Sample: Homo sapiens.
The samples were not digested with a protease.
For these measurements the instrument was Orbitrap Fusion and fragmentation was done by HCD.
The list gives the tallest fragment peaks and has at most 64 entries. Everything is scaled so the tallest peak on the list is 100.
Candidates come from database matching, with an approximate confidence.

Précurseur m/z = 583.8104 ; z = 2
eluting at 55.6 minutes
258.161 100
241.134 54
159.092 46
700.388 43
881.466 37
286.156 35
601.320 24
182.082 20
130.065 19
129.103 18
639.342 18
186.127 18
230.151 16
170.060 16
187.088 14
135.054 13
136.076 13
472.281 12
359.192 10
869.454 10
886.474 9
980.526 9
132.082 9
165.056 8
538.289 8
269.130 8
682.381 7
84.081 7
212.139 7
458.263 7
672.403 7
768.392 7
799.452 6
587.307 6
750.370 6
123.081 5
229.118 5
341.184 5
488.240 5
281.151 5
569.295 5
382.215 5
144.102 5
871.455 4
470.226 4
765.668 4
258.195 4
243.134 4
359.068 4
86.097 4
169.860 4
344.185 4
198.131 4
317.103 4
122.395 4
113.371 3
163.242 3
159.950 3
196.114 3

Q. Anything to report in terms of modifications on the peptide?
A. Nope.

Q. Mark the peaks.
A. 84.081 (immonium K-NH3), 86.097 (immonium L/I), 136.076 (immonium Y), 159.092 (immonium W), 182.082 (y1), 212.139 (TK-H2O internal), 229.118 (EV internal), 230.151 (TK internal), 243.134 (LE internal), 258.161 (a2), 281.151 (y2), 286.156 (b2), 341.184 (ETK-H2O internal), 344.185 (LET internal), 359.192 (ETK internal), 458.263 (TKEV internal), 472.281 (LETK internal), 488.240 (ETKE internal), 538.289 (y4), 639.342 (y5), 750.370 (y6-H2O), 768.392 (y6), 869.454 (b7-NH3), 881.466 (y7), 886.474 (b7), 980.526 (y8)

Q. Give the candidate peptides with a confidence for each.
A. WVLETKEVY - confident